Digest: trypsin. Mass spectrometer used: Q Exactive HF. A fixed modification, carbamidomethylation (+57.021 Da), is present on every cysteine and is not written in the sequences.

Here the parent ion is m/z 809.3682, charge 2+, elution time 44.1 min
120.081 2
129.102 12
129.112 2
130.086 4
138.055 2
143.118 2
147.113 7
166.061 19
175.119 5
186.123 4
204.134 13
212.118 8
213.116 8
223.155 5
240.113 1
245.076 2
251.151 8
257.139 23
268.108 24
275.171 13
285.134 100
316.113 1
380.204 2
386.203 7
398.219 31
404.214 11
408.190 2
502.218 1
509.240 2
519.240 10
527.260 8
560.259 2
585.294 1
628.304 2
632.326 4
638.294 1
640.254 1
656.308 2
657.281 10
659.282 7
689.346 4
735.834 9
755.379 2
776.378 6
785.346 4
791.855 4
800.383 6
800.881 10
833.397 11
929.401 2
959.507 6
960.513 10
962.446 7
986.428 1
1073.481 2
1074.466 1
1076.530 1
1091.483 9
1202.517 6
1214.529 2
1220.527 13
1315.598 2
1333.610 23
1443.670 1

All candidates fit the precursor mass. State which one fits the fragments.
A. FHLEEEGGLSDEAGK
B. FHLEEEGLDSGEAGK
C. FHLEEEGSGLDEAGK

Option C, FHLEEEGSGLDEAGK. Matched ions (b and y): 18 for A, 17 for B and 22 for C.

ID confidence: 0.90
Assigned peaks: 147.113 y1; 204.134 y2; 275.171 y3; 404.214 y4; 519.240 y5; 632.326 y6; 689.346 y7; 776.378 y8; 833.397 y9; 962.446 y10; 1091.483 y11; 1220.527 y12; 1333.610 y13; 735.834 y14(2+); 285.134 b2; 398.219 b3; 527.260 b4; 656.308 b5; 785.346 b6; 929.401 b8; 986.428 b9; 1214.529 b11; 129.102 y1-H2O; 130.086 y1-NH3; 186.123 y2-H2O; 386.203 y4-H2O; 502.218 y5-NH3; 1073.481 y11-H2O; 1074.466 y11-NH3; 1202.517 y12-H2O; 1315.598 y13-H2O; 380.204 b3-H2O; 638.294 b5-H2O; 257.139 a2; 628.304 a5; 223.155 int(HL-CO); 245.076 int(DE); 251.151 int(HL); 316.113 int(EEG); 120.081 imm(F)